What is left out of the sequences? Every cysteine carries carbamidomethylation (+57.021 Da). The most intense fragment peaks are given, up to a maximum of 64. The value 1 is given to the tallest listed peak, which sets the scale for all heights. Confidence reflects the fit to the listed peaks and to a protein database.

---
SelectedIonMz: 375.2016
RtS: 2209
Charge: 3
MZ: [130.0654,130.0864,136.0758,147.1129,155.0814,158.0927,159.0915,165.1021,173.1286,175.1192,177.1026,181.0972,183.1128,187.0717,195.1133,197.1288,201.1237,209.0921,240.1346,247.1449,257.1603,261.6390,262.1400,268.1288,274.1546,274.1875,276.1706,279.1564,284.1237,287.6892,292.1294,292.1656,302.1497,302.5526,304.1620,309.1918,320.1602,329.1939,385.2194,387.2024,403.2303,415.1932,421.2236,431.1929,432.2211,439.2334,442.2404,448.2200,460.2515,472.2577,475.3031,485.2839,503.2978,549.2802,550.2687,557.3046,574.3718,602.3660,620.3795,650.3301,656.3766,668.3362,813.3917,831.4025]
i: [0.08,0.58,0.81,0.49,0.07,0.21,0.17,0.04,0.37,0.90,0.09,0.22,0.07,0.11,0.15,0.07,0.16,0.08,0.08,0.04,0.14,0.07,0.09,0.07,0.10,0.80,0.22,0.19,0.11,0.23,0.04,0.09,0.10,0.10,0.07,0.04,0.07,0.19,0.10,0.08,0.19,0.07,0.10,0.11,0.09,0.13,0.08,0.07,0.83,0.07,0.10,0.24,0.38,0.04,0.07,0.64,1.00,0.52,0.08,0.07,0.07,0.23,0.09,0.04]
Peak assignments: 175.1192 = y1+ +R | 274.1875 = y2+ +V | 403.2303 = y3+ +E | 460.2515 = y4+ +G | 557.3046 = y5+ +P | 279.1564 = y5++ | 276.1706 = b2+ +FK | 439.2334 = b3+ +Y | 158.0927 = y1-NH3+ | 257.1603 = y2-NH3+ | 385.2194 = y3-H2O+ | 442.2404 = y4-H2O+ | 668.3362 = y6-NH3+ | 831.4025 = y7-NH3+ | 421.2236 = b3-H2O+ | 549.2802 = b4-H2O+ | 550.2687 = b4-NH3+ | 155.0814 = internal PG | 187.0717 = internal GE | 284.1237 = internal PGE | 292.1294 = internal YQ | 292.1656 = internal KY | 136.0758 = Imm-Y
Proposed peptide: FKYQPGEVR
How sure: near certain, 99%
PTMs: none | Formula: C52H78N14O14 | Source protein: NADH-cytochrome b5 reductase (KK1_018575, A0A151TAA8) | Residues: 143-151

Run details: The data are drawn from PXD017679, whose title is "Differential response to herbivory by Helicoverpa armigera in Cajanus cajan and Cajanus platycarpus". Species sampled: Cajanus cajan. Sample details: material: leaf. The proteins had been digested by trypsin. Mass spectrometer: Q Exactive HF.